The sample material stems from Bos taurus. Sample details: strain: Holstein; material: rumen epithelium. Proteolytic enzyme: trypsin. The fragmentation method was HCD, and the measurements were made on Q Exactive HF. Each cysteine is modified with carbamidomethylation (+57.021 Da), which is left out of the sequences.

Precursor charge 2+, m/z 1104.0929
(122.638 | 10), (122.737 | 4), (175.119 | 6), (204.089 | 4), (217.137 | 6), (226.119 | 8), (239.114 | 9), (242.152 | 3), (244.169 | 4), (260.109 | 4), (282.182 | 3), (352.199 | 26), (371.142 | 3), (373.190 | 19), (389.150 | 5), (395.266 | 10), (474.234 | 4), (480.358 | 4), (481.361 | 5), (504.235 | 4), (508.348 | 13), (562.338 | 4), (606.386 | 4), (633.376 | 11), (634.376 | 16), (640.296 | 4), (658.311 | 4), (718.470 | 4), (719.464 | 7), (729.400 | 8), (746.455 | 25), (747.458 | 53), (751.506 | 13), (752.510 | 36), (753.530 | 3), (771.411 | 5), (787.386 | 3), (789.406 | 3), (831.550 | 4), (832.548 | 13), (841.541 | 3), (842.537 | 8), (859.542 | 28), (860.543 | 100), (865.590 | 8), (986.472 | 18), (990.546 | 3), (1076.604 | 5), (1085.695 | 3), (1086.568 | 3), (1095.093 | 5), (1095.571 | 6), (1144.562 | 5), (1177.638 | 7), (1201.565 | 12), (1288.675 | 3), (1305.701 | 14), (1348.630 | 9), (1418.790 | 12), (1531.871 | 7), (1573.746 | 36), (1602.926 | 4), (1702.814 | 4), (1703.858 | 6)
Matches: {"EVTSSTALIQTSKTEITELR": "probable"}
Error: +0.9 ppm | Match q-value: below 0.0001 | Source protein: IF rod domain-containing protein (KRT13, A0A3Q1LJB2) | Protein's organism: Bos taurus | Precursor neutral mass: 2206.171 Da | Order not shown by the fragments: E1-S5, S12-L19
What each peak is:
1305.701,y11
1418.790,y12
1531.871,y13
1177.638,y10
175.119,y1
1095.571,p-NH3 2+
1076.604,y9
1095.093,p-H2O 2+
1602.926,y14
504.235,b5
658.311,b7-H2O
789.406,b8
1288.675,y11-NH3
Looks chimeric with: MIQMEPQFGGTPCPETVQR/2 at m/z 1103.51, with b3 373.190, y8 986.472, y11 1201.565, y12 1348.630, y14 1573.746